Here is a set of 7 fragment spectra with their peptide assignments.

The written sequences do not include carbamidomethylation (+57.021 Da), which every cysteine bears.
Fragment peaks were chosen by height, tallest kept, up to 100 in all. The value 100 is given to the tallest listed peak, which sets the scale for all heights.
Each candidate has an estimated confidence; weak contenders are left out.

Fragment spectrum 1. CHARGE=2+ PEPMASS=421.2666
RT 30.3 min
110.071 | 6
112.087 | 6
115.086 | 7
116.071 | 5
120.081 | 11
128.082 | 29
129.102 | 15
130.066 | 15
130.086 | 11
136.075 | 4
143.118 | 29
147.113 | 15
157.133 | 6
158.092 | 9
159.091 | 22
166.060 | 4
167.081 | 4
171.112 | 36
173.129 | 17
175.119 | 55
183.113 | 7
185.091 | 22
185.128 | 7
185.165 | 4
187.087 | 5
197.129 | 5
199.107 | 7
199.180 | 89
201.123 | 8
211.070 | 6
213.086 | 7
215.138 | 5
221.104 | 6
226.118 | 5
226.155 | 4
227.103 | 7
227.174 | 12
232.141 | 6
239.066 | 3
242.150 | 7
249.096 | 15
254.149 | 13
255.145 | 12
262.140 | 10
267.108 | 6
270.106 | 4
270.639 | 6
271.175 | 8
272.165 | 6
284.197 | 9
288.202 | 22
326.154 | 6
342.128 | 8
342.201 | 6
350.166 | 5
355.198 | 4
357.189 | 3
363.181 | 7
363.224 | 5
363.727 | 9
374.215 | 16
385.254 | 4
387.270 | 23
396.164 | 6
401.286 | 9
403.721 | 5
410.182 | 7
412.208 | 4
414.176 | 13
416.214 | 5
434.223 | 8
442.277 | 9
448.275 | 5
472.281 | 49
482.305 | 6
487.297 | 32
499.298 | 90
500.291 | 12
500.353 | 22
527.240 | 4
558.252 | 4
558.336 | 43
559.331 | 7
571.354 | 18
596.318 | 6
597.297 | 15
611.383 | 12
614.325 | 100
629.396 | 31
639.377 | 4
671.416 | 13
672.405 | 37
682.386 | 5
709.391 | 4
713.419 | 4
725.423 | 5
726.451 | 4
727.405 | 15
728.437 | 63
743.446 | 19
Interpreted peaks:
imm. R-NH3: 112.09
a2: 143.12
y1-NH3: 158.09
b2: 171.11
y1: 175.12
int(GLA): 242.15
b3: 284.20
y3-NH3: 357.19
y3: 374.22
y4: 487.30
y5: 558.34
y6: 671.42
y7: 728.44
Matches:
1. IGLALAQR: 98%
Molecular formula: C37H68N12O10
Calculated mass: 840.5181 Da
Observed mass: 840.519 Da
Order not fixed by the main ion series: A6-Q7

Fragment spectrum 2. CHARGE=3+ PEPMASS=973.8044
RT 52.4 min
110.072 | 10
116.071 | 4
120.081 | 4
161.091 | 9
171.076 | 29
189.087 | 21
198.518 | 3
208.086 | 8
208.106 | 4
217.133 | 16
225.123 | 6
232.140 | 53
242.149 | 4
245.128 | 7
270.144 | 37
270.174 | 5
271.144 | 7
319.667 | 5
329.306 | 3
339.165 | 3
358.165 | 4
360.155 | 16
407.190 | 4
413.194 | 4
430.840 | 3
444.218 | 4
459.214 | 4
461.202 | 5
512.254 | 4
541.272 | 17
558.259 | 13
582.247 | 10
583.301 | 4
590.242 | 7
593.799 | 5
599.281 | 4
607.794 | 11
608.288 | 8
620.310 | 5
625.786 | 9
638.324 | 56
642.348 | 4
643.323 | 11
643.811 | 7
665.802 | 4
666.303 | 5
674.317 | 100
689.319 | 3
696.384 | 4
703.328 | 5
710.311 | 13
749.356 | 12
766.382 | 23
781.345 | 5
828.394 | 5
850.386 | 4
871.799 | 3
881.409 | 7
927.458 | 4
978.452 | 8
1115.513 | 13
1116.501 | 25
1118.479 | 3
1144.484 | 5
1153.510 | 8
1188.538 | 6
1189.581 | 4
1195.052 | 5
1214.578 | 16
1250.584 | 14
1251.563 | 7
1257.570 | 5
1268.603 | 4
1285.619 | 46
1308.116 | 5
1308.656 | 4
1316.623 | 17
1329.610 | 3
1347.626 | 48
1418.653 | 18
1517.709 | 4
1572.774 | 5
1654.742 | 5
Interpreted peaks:
imm. H: 110.07
imm. F: 120.08
a2: 161.09
b2-H2O: 171.08
b2: 189.09
int(PF-CO): 217.13
y2: 232.14
int(PF): 245.13
b3-H2O: 270.14
y5++: 271.14
y6++: 319.67
int(PPGS): 339.17
int(PFD): 360.16
int(PPPD): 407.19
int(FQH): 413.19
y4: 444.22
int(PFDT): 461.20
y5: 541.27
int(PPGSQD): 582.25
int(PFDTE): 590.24
y6-H2O: 620.31
y12++: 625.79
y6: 638.32
y13-NH3++: 665.80
y13-NH3++ isotope: 666.30
y13++: 674.32
int(PFDTEI): 703.33
y7-NH3: 749.36
y7: 766.38
y8: 881.41
y11: 1153.51
y12: 1250.58
y24-NH3++: 1308.12
y24++: 1316.62
y13-H2O: 1329.61
y13: 1347.63
y14: 1418.65
y15: 1517.71
b14: 1572.77
Matches:
1. STVPFDTEIFQHVAPPGSQDQPPPDGR: 99%
Molecular formula: C129H191N35O43
Calculated mass: 2918.3835 Da
Observed mass: 2918.391 Da
Order not fixed by the main ion series: S1-T2, P4-H12, G17-Q19, P24-D25, G26-R27

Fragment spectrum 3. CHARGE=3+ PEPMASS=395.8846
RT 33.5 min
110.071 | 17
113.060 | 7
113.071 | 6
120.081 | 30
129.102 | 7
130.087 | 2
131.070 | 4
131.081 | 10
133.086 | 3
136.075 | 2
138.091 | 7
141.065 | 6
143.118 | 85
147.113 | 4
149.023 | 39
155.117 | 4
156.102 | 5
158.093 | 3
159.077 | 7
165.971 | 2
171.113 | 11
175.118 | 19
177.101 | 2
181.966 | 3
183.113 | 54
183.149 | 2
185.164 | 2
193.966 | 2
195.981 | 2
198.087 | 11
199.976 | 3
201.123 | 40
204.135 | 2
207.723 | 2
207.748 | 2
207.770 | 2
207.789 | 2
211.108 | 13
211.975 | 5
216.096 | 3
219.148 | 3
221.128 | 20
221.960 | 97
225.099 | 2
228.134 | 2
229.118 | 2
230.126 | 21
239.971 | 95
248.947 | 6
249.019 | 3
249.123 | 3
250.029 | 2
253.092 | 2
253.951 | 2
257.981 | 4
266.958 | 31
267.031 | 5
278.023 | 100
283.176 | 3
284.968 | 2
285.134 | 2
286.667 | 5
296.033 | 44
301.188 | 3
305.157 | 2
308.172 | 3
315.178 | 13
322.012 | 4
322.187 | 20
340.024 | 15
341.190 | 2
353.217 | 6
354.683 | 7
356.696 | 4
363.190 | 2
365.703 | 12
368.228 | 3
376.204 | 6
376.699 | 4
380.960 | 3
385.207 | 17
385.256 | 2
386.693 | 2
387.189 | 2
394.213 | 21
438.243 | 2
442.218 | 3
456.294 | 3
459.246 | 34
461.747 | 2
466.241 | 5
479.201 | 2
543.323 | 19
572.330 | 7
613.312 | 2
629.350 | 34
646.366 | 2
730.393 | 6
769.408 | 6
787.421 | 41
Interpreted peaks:
imm. H: 110.07
imm. F: 120.08
y1-NH3: 158.09
y1: 175.12
int(GTG-H2O): 198.09
a2: 201.12
b2-H2O: 211.11
int(GTG): 216.10
int(GIG): 228.13
b2: 229.12
y3++: 230.13
y4++: 286.67
y2-NH3: 305.16
int(GLH): 308.17
y5++: 315.18
y2: 322.19
y6-H2O++: 356.70
y6++: 365.70
y7-H2O++: 385.21
y7++: 394.21
y3-NH3: 442.22
y3: 459.25
y4: 572.33
y5: 629.35
y6: 730.39
y7-H2O: 769.41
y7: 787.42
Matches:
1. EVGIGTGLHFR: 99%
Molecular formula: C53H84N16O15
Calculated mass: 1184.6302 Da
Observed mass: 1184.632 Da
Order not fixed by the main ion series: E1-V2, G3-I4

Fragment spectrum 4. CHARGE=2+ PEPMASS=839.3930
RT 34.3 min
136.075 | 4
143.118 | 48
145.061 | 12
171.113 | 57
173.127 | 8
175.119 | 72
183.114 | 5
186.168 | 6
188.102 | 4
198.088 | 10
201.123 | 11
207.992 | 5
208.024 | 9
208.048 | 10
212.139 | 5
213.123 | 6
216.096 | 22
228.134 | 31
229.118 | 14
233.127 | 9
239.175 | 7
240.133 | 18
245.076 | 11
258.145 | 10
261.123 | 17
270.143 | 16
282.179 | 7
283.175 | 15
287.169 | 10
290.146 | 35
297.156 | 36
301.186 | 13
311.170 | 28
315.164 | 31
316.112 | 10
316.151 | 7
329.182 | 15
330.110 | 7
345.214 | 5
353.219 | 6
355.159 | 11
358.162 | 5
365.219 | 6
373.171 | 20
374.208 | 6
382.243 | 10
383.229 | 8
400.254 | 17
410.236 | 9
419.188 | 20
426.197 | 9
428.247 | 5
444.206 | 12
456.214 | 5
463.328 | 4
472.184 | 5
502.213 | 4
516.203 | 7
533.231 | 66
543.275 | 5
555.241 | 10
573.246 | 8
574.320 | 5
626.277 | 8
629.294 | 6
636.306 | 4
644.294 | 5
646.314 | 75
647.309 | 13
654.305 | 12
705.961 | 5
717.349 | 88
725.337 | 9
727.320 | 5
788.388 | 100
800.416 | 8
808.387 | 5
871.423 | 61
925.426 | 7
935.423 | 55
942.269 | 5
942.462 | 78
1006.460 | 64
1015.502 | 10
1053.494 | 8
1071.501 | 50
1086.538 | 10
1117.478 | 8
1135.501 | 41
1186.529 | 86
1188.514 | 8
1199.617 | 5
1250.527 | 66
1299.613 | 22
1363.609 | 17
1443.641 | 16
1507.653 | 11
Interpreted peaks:
a2: 143.12
int(GS): 145.06
b2: 171.11
int(SL-CO): 173.13
y1: 175.12
int(SL-H2O): 183.11
int(AGS-H2O): 198.09
int(SL): 201.12
int(AGS): 216.10
b3: 228.13
int(LD): 229.12
int(GSL-H2O): 240.13
int(DE): 245.08
int(GSL): 258.15
a4: 287.17
y2: 290.15
b4-H2O: 297.16
b4: 315.16
int(DEA): 316.11
int(SLD): 316.15
int(AGSL): 329.18
int(LDE): 358.16
int(GSLD): 373.17
a5: 400.25
b5-H2O: 410.24
y3: 419.19
b5: 428.25
y4-NH3: 516.20
y4: 533.23
b6: 543.28
y5-NH3: 629.29
y5: 646.31
b7-H2O: 654.31
y6: 717.35
b8-H2O: 725.34
y7: 788.39
y8-CH4SO: 871.42
y8: 935.42
y9-CH4SO: 942.46
y9: 1006.46
y10-CH4SO: 1071.50
y10: 1135.50
y11-CH4SO: 1186.53
y11: 1250.53
y12-CH4SO: 1299.61
y12: 1363.61
y14: 1507.65
Matches:
1. VAGSLDEAM(+15.99)AALNEDR: 99%
Molecular formula: C67H112N20O28S
Calculated mass: 1676.7676 Da
Observed mass: 1676.771 Da
Order not fixed by the main ion series: V1-A2

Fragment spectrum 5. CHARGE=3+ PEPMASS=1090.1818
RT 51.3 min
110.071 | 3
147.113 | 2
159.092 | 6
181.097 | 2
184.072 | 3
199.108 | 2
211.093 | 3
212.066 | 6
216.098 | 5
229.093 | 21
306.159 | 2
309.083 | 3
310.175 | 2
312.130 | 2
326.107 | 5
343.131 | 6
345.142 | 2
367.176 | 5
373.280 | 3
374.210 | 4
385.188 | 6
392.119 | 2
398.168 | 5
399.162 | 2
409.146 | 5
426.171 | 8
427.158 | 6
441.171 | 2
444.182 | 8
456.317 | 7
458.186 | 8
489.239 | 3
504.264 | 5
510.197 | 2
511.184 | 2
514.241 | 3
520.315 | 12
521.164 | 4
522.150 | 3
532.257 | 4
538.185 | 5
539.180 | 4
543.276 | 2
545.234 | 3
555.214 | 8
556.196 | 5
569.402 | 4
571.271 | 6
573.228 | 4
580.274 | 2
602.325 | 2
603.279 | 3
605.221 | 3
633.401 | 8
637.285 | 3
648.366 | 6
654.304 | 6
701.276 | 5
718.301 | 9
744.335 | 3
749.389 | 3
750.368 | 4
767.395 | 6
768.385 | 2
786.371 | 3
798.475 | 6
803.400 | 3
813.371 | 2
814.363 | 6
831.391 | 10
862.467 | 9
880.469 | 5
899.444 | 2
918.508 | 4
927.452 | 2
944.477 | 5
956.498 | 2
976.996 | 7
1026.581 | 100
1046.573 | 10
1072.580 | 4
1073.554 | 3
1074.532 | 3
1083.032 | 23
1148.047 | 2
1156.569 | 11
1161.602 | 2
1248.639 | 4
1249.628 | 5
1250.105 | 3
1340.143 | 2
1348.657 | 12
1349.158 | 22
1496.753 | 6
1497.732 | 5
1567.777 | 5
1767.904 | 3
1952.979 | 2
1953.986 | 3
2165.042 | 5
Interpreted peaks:
y1: 147.11
imm. W: 159.09
b2-NH3: 212.07
b2: 229.09
y2: 310.18
b3-NH3: 326.11
b3: 343.13
int(NTE): 345.14
int(PTW-H2O): 367.18
int(PTW): 385.19
int(PDGQ): 398.17
b4-H2O: 426.17
b4-NH3: 427.16
b4: 444.18
int(PTWF): 532.26
a5: 545.23
b5-H2O: 555.21
b5-NH3: 556.20
b5: 573.23
y5: 648.37
int(PTWFPD): 744.34
y8: 918.51
y18++: 977.00
y9: 1046.57
y20-NH3++: 1074.53
y20++: 1083.03
y21-NH3++: 1148.05
y21++: 1156.57
y10: 1161.60
y11: 1248.64
y24-NH3++: 1340.14
y24++: 1348.66
y24++ isotope: 1349.16
y13: 1496.75
y14: 1567.78
y16: 1767.90
y18: 1952.98
y18 isotope: 1953.99
y20: 2165.04
Matches:
1. NNNTEPTWFPDGQSLAFTSDQGGRPQIYK: 99%
Molecular formula: C144H210N40O48
Calculated mass: 3267.5221 Da
Observed mass: 3267.524 Da
Order not fixed by the main ion series: P6-W8, P10-D11, G12-Q13, S14-L15, F17-T18, G22-R24, P25-I27

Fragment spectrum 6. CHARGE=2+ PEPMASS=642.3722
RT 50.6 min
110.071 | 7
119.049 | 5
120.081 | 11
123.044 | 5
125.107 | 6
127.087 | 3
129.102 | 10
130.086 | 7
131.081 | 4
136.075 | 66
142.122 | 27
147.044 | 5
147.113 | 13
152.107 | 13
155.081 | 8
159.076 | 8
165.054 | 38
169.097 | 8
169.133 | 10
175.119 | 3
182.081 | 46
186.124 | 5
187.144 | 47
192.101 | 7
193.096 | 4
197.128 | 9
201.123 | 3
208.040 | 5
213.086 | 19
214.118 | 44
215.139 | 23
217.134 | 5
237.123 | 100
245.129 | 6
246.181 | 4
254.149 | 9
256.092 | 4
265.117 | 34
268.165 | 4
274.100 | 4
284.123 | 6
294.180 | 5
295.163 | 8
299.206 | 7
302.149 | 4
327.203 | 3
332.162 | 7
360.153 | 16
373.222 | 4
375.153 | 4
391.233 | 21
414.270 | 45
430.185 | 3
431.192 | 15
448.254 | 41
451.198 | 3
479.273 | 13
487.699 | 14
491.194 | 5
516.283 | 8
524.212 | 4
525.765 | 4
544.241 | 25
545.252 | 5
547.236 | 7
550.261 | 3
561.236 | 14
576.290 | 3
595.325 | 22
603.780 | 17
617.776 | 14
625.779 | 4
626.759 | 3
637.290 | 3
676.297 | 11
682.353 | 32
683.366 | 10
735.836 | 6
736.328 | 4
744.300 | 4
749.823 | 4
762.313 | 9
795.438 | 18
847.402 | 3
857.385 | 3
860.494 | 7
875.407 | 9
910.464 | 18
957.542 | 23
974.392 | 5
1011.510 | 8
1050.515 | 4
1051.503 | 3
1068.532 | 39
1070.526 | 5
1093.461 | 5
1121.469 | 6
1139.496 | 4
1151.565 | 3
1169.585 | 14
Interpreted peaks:
imm. F: 120.08
y1-H2O: 129.10
y1-NH3: 130.09
y1: 147.11
a3: 186.12
b3: 214.12
y2: 246.18
y3-H2O: 299.21
b4: 327.20
y4: 414.27
y9++: 479.27
y8: 860.49
y9: 957.54
Matches:
1. GGVIPGEFIPAVK: 90%
Molecular formula: C61H98N14O16
Calculated mass: 1282.7285 Da
Observed mass: 1282.730 Da
Order not fixed by the main ion series: G1-V3, G6-I9, P10-A11

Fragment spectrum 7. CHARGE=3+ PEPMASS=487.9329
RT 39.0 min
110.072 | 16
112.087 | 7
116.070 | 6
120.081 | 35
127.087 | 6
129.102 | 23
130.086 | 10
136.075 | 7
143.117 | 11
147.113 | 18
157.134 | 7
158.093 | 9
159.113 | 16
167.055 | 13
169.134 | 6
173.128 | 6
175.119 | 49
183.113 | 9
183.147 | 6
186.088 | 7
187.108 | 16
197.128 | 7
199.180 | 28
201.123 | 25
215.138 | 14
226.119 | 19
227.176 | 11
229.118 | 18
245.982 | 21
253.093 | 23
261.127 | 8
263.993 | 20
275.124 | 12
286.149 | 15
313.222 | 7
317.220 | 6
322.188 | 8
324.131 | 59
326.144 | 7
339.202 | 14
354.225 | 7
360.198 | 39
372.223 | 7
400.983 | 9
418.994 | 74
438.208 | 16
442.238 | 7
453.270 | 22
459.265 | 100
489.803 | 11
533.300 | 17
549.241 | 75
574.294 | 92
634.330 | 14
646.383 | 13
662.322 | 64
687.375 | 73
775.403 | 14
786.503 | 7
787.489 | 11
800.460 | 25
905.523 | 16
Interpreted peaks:
imm. H: 110.07
imm. R-NH3: 112.09
y1-NH3: 158.09
y1: 175.12
int(GQ): 186.09
int(IL-CO): 199.18
int(LD-CO): 201.12
int(PQ): 226.12
int(IL): 227.18
int(LD): 229.12
b2: 253.09
b5++: 275.12
y2-NH3: 286.15
b3: 324.13
int(PQI): 339.20
y3: 360.20
y4-NH3: 442.24
y4: 459.27
b5: 549.24
y5: 574.29
a6: 634.33
b6: 662.32
y6: 687.38
b7: 775.40
y7: 800.46
Matches:
1. DHAPQILLDVGQR: 99%
Molecular formula: C63H104N20O20
Calculated mass: 1460.7736 Da
Observed mass: 1460.777 Da
Order not fixed by the main ion series: D1-H2, P4-Q5, G11-Q12

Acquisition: Cleavage enzyme: trypsin. Fragment spectra were generated by HCD and measured on Q Exactive.